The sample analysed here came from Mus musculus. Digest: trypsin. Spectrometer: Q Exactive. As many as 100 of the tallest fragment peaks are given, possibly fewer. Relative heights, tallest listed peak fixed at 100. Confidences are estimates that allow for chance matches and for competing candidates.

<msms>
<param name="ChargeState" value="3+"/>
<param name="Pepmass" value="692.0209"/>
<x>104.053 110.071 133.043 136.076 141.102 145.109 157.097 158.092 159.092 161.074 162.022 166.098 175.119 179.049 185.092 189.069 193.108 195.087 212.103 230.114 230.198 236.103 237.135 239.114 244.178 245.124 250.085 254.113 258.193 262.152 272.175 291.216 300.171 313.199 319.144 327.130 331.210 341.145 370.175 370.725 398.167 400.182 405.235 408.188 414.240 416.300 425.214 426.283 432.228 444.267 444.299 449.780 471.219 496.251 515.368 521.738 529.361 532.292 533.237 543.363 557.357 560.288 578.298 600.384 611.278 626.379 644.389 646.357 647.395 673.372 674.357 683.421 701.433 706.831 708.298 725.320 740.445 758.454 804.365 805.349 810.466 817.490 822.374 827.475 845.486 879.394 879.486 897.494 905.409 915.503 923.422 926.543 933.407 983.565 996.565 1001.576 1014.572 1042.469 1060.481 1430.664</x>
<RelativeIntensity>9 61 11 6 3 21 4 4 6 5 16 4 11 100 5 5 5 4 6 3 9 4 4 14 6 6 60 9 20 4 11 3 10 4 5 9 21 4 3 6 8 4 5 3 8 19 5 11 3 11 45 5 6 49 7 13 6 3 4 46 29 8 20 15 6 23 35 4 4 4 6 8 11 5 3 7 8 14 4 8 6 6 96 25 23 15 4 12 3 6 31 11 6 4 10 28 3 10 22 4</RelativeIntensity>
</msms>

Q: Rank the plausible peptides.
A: (itraq4)-LWISPSSVHTPNDAYSR
Certainty: secure, 99%

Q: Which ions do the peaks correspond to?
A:
- 175.12: y1
- 262.15: y2
- 425.21: y3
- 496.25: y4
- 611.28: y5
- 725.32: y6
- 822.37: y7
- 923.42: y8
- 1060.48: y9
- 1430.66: y13
- 258.19: b1
- 557.36: b3
- 644.39: b4
- 915.50: b7
- 1014.57: b8
- 158.09: y1-NH3
- 245.12: y2-NH3
- 408.19: y3-NH3
- 708.30: y6-NH3
- 804.37: y7-H2O
- 805.35: y7-NH3
- 905.41: y8-H2O
- 1042.47: y9-H2O
- 521.74: y9-H2O^2
- 706.83: y13-H2O^2
- 626.38: b4-H2O
- 810.47: b6-H2O
- 897.49: b7-H2O
- 996.57: b8-H2O
- 230.20: a1
- 529.36: a3
- 157.10: int(SP-CO)
- 185.09: int(SP)
- 212.10: int(PN)
- 237.14: int(VH)
- 239.11: int(HT)
- 272.18: int(WI-CO)
- 300.17: int(WI)
- 327.13: int(PND)
- 398.17: int(PNDA)
- 110.07: imm. H
- 136.08: imm. Y
- 159.09: imm. W
- 145.11: cleaved tag

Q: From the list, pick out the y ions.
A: y1, y2, y3, y4, y5, y6, y7, y8, y9 and y13.